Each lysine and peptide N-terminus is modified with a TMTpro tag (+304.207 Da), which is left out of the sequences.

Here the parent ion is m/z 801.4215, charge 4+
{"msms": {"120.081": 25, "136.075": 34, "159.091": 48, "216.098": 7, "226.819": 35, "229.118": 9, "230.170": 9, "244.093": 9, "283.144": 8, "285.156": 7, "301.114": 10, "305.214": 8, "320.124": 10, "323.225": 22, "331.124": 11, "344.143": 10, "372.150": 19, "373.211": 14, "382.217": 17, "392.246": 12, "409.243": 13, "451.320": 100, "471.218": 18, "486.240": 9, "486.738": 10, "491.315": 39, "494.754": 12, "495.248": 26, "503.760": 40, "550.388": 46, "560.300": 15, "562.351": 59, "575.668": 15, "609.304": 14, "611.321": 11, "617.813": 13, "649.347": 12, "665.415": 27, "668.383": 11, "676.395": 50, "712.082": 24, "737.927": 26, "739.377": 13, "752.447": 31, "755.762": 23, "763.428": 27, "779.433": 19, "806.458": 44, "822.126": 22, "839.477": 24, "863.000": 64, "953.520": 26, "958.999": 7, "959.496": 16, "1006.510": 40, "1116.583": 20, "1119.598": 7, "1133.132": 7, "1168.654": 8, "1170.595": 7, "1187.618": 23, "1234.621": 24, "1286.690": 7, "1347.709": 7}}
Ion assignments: y1 = 451.32; b3 = 562.35; b4 = 676.40; y2 = 550.39; b7 = 1006.51; b2 = 491.32; immonium Y = 136.08; y4 = 752.45; y3 = 665.42; b5 = 763.43; y6 = 953.52; b9 = 1234.62; y5 = 839.48; y8 = 1187.62; y7 = 1116.58; int(DANA) = 372.15; b1 = 392.25; int(SQD) = 331.12; int(DID) = 344.14; int(DAN) = 301.11; int(DI) = 229.12; int(QD) = 244.09; whole tag = 305.21; y8-NH3 = 1170.60; y9 = 1286.69; int(SQ) = 216.10; int(VAN) = 285.16; b8 = 1119.60; b10 = 1347.71
Call: SVANSQDIDLVVDANAVAYNSSDVK, almost certain, 99%
Modified residues: only the fixed ones
Theoretical neutral mass: 3201.6650 Da
Precursor error: -2.5 ppm
Matched intensity: 51%
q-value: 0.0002
Order taken from the database: Q6-D7, V11-A16

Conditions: Cleavage enzyme: trypsin. MS instrument: Orbitrap Fusion Lumos.